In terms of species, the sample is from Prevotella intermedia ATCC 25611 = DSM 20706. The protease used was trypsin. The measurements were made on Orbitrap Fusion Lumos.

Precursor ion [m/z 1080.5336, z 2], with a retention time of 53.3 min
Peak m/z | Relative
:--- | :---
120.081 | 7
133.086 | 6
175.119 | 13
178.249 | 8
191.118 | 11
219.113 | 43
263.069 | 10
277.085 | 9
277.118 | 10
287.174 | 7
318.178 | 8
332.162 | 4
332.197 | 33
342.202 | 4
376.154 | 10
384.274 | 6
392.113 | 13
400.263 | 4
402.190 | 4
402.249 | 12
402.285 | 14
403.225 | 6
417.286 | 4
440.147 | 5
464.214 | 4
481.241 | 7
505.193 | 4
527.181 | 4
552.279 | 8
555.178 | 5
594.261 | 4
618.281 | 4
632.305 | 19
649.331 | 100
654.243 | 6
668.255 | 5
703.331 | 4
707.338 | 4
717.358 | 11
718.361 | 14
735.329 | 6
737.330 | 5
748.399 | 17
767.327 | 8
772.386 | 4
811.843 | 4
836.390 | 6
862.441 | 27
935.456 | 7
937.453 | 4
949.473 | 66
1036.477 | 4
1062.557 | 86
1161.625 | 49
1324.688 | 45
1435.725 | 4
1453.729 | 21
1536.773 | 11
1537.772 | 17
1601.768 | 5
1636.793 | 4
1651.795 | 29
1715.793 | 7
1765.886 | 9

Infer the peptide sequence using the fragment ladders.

For the precursor at m/z 1080.5336 in charge state 2+, the neutral mass is 2159.053 Da.

y fragments, read from the C-terminus, starting with one water and one proton (19.018):
y1 175.119: +156.101 = R
y2 318.178: +143.059 = E(+14.02)
y3 481.241: +163.063 = Y
y4 552.279: +71.038 = A
y5 649.331: +97.052 = P
y6 748.399: +99.068 = V
y7 862.441: +114.042 = N
y8 949.473: +87.032 = S
y9 1062.557: +113.084 = L/I
y10 1161.625: +99.068 = V
y11 1324.688: +163.063 = Y
y12 1453.729: +129.041 = E
y14 1715.793: +262.064 = a gap that fits D + M(+15.99), or M + M (order open)
From the last y ion to the intact peptide (MH+): 444.27 = a gap that this step does not resolve

b ladder from the N-terminus, baseline proton = 1.007:
b2 219.113: +218.106 = a gap that fits A + F (order open)
b3 332.197: +113.084 = L/I
b 707.338: +375.141 = a gap that this step does not resolve
b 836.390: +129.052 = E

Joining the ladders at b 332.197 and y 1715.793: 113.08 = L/I

So far the sequence reads <gap 218.106>LL<gap 262.064>EYVLSNVPAYE[Methyl]R, with masses in place of the unread parts. Each L may be isoleucine.

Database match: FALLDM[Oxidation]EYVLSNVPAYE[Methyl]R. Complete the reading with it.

FA weighs 218.106, for the gap of 218.106.
DM[Oxidation] weighs 262.062, for the gap of 262.064.
Total: 2159.061 Da calculated, 2159.053 Da from the precursor.

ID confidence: 0.90
Fragment ions: {"y1": 175.119, "y2": 318.178, "y3": 481.241, "y4": 552.279, "y5": 649.331, "y6": 748.399, "y7": 862.441, "y8": 949.473, "y9": 1062.557, "y10": 1161.625, "y11": 1324.688, "y12": 1453.729, "y14": 1715.793, "b2": 219.113, "b3": 332.197, "b6": 707.338, "b7": 836.390, "y3-NH3": 464.214, "y5-NH3": 632.305, "y12-H2O": 1435.725, "y12-H2O^2": 718.361, "y13-CH4SO": 1536.773, "y14-CH4SO": 1651.795, "b7-CH4SO": 772.386, "b8-CH4SO": 935.456, "a2": 191.118, "int DM[Oxidation]": 263.069, "int M[Oxidation]E": 277.085, "int PAY": 332.162, "int LLD": 342.202, "int LDM[Oxidation]": 376.154, "int DM[Oxidation]E": 392.113, "int M[Oxidation]EY": 440.147, "int LDM[Oxidation]E": 505.193, "int DM[Oxidation]EY": 555.178, "imm F": 120.081, "y13-CH4SO M+1": 1537.772}